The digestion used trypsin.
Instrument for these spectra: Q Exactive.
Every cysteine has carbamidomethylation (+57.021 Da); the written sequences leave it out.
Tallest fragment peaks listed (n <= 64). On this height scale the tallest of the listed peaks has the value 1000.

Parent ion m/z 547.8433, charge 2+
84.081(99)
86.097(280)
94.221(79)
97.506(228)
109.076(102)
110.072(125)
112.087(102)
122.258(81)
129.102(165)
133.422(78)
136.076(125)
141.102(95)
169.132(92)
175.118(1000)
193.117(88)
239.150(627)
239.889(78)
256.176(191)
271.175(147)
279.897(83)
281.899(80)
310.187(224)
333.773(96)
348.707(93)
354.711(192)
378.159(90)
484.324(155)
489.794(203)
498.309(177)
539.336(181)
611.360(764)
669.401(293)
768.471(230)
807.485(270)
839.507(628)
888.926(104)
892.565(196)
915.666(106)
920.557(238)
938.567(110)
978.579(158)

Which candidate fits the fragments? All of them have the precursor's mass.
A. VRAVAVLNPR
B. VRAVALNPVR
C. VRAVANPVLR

C fits best. How many b and y ions match? 7 for A, 7 for B and 11 for C.

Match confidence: 99%
Interpreted peaks: [(86.097, "immonium L/I"), (112.087, "immonium R-NH3"), (175.118, "y1"), (239.150, "b2-NH3"), (256.176, "b2"), (271.175, "y2-NH3"), (310.187, "b3-NH3"), (354.711, "b7++"), (484.324, "y4"), (489.794, "y9-NH3++"), (498.309, "y9++"), (611.360, "b6"), (669.401, "y6"), (768.471, "y7"), (807.485, "b8"), (839.507, "y8"), (892.565, "a9"), (920.557, "b9"), (978.579, "y9-NH3")]